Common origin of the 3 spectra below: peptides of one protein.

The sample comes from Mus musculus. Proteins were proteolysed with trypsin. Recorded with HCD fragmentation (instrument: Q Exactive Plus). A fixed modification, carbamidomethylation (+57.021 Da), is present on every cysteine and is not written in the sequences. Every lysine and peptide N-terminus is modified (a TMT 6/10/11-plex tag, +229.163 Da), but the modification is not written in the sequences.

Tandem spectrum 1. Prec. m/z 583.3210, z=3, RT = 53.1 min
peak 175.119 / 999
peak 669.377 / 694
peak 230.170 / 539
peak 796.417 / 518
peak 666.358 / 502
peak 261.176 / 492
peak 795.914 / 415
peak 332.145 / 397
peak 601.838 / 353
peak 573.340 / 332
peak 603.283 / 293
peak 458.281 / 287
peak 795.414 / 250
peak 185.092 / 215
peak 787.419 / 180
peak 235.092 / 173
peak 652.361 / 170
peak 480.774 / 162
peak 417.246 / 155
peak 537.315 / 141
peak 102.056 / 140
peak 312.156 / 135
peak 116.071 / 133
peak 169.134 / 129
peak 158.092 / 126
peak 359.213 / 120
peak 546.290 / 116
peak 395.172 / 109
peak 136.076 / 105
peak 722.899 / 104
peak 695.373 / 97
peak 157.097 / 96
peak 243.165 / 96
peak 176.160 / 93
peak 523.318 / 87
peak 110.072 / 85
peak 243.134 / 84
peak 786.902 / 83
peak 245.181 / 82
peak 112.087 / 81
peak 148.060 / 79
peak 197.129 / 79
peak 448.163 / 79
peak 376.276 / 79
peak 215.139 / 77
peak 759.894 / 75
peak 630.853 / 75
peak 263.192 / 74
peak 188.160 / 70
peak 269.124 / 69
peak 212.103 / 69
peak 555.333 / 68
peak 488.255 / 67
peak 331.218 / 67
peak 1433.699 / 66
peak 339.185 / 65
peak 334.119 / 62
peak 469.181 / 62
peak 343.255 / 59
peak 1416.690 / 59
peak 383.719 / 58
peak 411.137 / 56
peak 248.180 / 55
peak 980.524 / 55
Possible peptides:
1. EEDKIEEIER (very strong, 99%)
Fragment annotation: immonium E 102.056, immonium R-NH3 112.087, y1-NH3 158.092, y1 175.119, tag ion 230.170, a1 331.218, b1 359.213, y3 417.246, b4^2 480.774, b2 488.255, b5^2 537.315, y4 546.290, y7^2 573.340, b6^2 601.838, b3 603.283, y8^2 630.853, b7^2 666.358, y9^2 695.373, b8^2 722.899, b9^2 787.419

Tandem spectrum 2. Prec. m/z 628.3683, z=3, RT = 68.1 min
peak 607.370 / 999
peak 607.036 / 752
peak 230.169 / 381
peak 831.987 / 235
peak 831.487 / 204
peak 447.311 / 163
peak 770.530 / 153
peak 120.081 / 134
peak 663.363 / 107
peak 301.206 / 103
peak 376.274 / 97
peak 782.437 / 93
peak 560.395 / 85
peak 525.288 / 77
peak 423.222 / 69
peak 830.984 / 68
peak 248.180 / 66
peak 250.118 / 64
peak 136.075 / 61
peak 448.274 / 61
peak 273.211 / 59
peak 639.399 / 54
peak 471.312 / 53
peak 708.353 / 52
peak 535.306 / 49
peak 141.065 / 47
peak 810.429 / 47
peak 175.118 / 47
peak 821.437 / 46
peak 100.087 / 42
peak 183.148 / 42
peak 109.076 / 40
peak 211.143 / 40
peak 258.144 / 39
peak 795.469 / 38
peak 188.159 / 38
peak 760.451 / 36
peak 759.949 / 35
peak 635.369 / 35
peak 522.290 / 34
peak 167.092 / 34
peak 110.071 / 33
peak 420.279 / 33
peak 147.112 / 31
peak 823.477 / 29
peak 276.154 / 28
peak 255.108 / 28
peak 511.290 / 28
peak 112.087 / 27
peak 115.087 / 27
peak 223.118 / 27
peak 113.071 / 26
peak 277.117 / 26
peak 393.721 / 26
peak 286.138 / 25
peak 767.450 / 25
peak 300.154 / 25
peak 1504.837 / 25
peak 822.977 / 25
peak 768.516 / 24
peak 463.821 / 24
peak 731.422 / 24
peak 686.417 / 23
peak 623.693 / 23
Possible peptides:
1. AFSQFM[Oxidation]RPLIAK (very strong, 99%)
Fragment annotation: immonium R-NH3 112.087, immonium F 120.081, tag ion 230.169, a1 273.211, b1 301.206, y1 376.274, a2 420.279, y2 447.311, b2 448.274, y6^2 463.821, b3 535.306, y3 560.395, precursor-CH4SO^3 607.036, precursor-CH4SO^3 13C 607.370, a4 635.369, b4 663.363, y5 770.530, a5 782.437, b5 810.429

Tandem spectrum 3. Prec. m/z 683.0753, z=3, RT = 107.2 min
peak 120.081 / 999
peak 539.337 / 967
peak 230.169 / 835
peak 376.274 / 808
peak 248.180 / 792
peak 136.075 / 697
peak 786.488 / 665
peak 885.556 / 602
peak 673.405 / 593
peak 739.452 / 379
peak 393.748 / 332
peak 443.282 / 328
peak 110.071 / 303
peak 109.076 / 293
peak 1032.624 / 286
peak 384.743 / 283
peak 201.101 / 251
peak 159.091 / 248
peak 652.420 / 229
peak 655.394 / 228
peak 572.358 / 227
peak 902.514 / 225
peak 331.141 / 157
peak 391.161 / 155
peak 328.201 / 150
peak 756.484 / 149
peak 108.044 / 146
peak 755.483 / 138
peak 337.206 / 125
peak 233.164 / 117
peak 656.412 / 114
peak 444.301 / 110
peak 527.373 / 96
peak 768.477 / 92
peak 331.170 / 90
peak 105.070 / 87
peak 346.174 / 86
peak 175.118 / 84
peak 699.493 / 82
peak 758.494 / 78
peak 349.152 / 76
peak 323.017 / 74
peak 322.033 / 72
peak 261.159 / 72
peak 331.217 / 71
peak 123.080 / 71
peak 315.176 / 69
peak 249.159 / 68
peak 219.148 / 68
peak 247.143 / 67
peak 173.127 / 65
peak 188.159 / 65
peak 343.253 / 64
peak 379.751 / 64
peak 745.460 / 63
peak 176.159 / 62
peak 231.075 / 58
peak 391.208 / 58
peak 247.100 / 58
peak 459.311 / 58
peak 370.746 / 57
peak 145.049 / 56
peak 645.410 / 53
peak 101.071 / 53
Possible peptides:
1. TIQTIVFLYSLYK (very strong, 99%)
Fragment annotation: immonium Q 101.071, immonium F 120.081, immonium Y 136.075, internal VF-CO 219.148, tag ion 230.169, internal FL-CO 233.164, internal VF 247.143, internal FL 261.159, b1 331.217, y1 376.274, b2 444.301, y2 539.337, b3 572.358, a4 645.410, y3 652.420, b4-H2O 655.394, b4 673.405, y4 739.452, a5 758.494, b5-H2O 768.477, b5 786.488, b6 885.556, y5 902.514, b7 1032.624

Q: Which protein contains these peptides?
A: Chromodomain helicase DNA binding protein 3 (Chd3, B1AR17).